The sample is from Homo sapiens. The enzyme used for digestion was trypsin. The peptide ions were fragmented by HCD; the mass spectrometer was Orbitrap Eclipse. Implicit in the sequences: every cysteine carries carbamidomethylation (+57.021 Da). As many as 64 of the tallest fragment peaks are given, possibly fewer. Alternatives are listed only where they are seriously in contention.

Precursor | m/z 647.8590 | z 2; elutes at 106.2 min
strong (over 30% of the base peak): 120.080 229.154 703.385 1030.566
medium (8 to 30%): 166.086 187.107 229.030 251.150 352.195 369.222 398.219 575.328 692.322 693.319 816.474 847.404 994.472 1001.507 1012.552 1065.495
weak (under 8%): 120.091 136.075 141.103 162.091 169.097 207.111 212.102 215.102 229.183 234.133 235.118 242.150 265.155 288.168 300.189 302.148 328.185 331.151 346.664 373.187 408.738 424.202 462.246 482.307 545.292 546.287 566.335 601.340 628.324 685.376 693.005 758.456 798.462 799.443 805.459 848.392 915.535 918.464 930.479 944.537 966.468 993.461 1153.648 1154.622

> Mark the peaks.
Imm-F = 120.080 | y1 = 166.086 | b2 = 235.118 | y2 = 265.155 | b5^2 = 288.168 | LVD internal = 328.185 | b3-H2O = 331.151 | b6^2 = 352.195 | b7^2 = 408.738 | b4 = 462.246 | b5 = 575.328 | b6-H2O = 685.376 | b6 = 703.385 | b7-H2O = 798.462 | b7-NH3 = 799.443 | b7 = 816.474 | b8 = 915.535 | b9-H2O = 1012.552 | b9 = 1030.566

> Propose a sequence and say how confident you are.
1) HPNILQLVDVF | very high, 99%